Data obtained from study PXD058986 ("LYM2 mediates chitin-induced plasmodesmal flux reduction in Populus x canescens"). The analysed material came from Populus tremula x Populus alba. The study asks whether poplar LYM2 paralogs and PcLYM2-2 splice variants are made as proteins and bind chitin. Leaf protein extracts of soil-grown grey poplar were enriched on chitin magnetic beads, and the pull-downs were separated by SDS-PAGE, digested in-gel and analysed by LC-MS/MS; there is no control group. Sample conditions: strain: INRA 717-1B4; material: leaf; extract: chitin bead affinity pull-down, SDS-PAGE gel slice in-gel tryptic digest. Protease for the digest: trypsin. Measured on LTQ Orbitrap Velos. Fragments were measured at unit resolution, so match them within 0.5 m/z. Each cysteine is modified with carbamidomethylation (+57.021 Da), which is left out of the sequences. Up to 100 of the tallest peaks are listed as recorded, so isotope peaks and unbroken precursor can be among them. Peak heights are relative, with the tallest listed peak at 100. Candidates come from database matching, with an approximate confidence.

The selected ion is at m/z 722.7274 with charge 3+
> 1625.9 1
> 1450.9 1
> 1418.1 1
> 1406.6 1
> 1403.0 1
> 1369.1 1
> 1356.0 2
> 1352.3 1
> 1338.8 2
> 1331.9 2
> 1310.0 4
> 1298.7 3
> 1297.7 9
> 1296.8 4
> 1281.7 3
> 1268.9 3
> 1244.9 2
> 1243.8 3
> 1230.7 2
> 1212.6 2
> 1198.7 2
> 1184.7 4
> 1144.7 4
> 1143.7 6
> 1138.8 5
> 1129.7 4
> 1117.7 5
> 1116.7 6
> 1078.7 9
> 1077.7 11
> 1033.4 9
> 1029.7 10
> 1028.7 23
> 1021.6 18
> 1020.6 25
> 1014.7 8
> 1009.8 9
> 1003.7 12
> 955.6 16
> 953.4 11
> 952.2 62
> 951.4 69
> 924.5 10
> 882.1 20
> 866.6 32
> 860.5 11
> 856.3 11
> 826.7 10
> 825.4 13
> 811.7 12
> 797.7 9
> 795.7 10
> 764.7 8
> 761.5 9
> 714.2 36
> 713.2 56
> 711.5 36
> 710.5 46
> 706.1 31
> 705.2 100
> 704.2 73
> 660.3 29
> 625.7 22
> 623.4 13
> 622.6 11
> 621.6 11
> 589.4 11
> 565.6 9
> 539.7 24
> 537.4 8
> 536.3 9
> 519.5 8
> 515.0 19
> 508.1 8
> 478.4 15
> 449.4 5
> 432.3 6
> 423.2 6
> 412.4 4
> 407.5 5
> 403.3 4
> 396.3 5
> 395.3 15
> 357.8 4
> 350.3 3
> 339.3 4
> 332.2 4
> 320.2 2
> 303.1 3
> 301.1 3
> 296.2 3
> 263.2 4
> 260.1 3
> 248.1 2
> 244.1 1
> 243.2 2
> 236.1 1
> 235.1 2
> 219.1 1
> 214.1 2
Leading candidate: ELVNSPANVLTPAVLAEEATK, 0.90
Molecular formula: C95H160N24O33; Calculated monoisotopic mass: 2165.1580 Da; Explained intensity: 22%; Cleavages seen: 8 of 20; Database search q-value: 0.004; Order taken from the database: E1-L2, V3-N4, S5-N8, V9-L10, P12-A13, L15-A16, E17-K21
Fragment annotation:
* 761.5 = y7
* 860.5 = y8
* 1028.7 = y10
* 515.0 = y10^2+
* 1129.7 = y11
* 565.6 = y11^2+
* 856.3 = y17^2+
* 243.2 = b2
* 825.4 = b8
* 519.5 = b10^2+
* 1138.8 = b11
* 795.7 = b16^2+
* 623.4 = b6-NH3
* 1020.6 = b10-NH3
* 951.4 = b19-H2O^2+
* 924.5 = b9 or b18^2+
* 1021.6 = b10-NH3 M+1
* 1029.7 = y10 M+1